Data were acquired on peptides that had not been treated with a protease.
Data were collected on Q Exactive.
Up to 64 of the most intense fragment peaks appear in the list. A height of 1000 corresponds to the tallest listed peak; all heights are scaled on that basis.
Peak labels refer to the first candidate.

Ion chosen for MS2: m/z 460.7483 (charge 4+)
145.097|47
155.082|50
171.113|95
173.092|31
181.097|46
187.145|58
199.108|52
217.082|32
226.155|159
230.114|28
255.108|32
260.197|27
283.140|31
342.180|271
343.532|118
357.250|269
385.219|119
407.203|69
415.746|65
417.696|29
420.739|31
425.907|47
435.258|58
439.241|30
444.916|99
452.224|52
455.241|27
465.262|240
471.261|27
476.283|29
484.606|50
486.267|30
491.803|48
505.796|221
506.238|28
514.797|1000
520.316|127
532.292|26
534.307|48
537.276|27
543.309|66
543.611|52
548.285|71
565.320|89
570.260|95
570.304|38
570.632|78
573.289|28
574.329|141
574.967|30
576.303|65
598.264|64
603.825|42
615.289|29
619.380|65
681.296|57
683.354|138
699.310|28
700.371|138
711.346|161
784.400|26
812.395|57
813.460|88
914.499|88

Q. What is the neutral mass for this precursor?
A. 1838.964 Da, from (m/z − 1.00728) × 4.

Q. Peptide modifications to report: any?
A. Nope.

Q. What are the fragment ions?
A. {"y2-18": 171.113, "internal TP-18": 181.097, "internal TP": 199.108, "y9^3": 343.532, "b3": 385.219, "y7^2": 415.746, "internal ISRE": 486.267, "y9-18^2": 505.796, "y9^2": 514.797, "b4": 548.285, "y10^2": 565.320, "b14^3": 574.967, "y14^3": 576.303, "internal DRYY": 598.264, "a5": 683.354, "y6-17": 700.371, "b5": 711.346, "a6": 784.400, "b6": 812.395, "y7-17": 813.460, "y8-17": 914.499}

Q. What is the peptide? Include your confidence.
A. LDRYYTPTISRERAV
Confidence in the match: 99%

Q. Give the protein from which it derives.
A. Proteasome subunit beta type-2 (Psmb2, Q9R1P3, Mus musculus), residues 143 to 157.

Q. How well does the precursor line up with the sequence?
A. Calculation gives m/z 460.7483, hence an error of +0.1 ppm.